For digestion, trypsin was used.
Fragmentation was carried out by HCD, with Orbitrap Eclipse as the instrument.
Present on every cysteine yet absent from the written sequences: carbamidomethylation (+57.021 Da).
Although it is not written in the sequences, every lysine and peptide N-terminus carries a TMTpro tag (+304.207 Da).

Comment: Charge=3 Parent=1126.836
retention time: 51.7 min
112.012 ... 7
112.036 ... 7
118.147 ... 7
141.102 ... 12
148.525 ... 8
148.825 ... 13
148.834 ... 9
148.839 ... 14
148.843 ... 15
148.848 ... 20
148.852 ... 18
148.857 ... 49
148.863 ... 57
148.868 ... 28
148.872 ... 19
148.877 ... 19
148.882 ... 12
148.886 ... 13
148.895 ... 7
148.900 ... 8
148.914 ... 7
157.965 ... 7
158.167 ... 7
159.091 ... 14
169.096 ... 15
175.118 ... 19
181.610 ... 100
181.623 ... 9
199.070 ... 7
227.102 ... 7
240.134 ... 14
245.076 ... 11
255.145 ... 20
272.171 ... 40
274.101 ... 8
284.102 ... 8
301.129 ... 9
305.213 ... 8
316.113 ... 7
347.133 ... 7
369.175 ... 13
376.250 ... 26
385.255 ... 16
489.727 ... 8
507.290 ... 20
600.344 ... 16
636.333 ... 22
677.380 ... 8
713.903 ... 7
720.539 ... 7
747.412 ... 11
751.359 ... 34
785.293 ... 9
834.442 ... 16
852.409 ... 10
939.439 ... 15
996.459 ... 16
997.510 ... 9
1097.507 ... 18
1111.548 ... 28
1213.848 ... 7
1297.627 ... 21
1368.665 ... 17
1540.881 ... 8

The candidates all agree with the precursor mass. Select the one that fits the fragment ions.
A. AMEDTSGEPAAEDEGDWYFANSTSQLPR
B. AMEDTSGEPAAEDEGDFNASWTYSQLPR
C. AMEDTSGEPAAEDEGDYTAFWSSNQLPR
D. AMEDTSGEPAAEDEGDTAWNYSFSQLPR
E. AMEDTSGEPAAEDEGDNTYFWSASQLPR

D. b and y ions matched: 11 for A, 11 for B, 10 for C, 17 for D and 11 for E.

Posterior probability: 99%
Marked peaks:
immonium W: 159.09
y1: 175.12
int(PAA): 240.13
y2-NH3: 255.15
y2: 272.17
int(SGE): 274.10
cleaved tag: 305.21
int(AED): 316.11
int(EPAA): 369.18
b1: 376.25
y3: 385.26
b2: 507.29
y5: 600.34
b3: 636.33
y6: 747.41
b4: 751.36
y7: 834.44
b5: 852.41
b6: 939.44
b7: 996.46
y8: 997.51
y9: 1111.55
y10: 1297.63
y11: 1368.67